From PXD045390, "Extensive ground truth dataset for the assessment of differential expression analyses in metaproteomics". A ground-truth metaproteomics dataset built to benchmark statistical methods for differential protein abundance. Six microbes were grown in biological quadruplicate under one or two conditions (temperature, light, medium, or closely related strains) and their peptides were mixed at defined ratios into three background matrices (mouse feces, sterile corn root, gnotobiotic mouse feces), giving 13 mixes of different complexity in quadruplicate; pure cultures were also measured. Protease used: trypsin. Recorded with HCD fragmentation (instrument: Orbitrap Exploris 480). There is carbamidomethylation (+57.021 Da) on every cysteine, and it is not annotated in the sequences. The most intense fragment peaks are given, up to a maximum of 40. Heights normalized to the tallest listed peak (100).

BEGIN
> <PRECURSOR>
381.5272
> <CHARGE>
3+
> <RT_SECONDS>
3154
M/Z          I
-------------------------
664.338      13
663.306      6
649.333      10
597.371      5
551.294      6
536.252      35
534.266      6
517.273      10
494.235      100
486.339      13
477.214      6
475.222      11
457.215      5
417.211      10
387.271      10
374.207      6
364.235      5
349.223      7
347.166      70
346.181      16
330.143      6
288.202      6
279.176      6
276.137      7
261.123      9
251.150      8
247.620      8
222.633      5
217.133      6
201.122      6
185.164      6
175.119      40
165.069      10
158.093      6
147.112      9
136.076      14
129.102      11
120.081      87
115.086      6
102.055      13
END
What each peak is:
175.119	y(1) +R
347.166	y(3) +GD
494.235	y(4) +F
247.620	y(4)²⁺
276.137	b(2) +M[Oxidation]K
536.252	b(4) +PY
649.333	b(5) +I
158.093	y(1)-NH3
330.143	y(3)-NH3
261.123	internal-PY
374.207	internal-PYI
120.081	immonium F
136.076	immonium Y
What it could be:
1. M[Oxidation]KPYIFGDR (0.99)
Calculated monoisotopic mass: 1141.5590 Da
Bonds covered: 5 of 8
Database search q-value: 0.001
Order not fixed by the main ion series: M1-K2, P3-Y4, G7-D8